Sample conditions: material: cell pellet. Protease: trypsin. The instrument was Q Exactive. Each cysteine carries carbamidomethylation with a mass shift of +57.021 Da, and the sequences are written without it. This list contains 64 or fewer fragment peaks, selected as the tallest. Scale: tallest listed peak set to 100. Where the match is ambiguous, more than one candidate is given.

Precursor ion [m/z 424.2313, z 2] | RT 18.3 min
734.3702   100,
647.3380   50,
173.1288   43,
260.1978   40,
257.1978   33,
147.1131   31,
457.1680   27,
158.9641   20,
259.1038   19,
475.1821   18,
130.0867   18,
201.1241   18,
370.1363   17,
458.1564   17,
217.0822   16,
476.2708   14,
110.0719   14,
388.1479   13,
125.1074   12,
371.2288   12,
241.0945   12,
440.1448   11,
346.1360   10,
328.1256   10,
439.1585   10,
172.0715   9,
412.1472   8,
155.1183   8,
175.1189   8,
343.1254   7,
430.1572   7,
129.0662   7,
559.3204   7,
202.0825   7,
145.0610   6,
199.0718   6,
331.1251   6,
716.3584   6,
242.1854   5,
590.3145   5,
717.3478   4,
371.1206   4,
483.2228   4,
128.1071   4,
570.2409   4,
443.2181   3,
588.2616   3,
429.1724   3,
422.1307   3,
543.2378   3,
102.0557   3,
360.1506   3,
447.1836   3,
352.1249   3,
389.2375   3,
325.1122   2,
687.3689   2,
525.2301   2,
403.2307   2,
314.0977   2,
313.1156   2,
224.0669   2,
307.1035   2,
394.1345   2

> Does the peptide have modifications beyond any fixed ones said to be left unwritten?
No, there is none to report.

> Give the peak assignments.
y1 +K: 147.1131
y2 +I: 260.1978
y3 +E: 389.2375
y4 +S: 476.2708
y5 +N: 590.3145
y6 +G: 647.3380
y7 +S: 734.3702
b2 +LS: 201.1241
b6: 588.2616
y1-NH3: 130.0867
y2-H2O: 242.1854
y3-H2O: 371.2288
y7-H2O: 716.3584
y7-NH3: 717.3478
a2: 173.1288
int SG: 145.0610
int GN: 172.0715
int SE-H2O: 199.0718
int NS: 202.0825
int SE: 217.0822
int SGN-H2O: 241.0945
int SGN: 259.1038
int NSE-H2O: 313.1156
int NSE: 331.1251
int SGNS: 346.1360
int GNSE: 388.1479
immonium E: 102.0557

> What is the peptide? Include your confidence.
LSGNSEIK
ID confidence: 99%

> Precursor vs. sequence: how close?
The calculated m/z comes out at 424.2296, for an error of +3.9 ppm.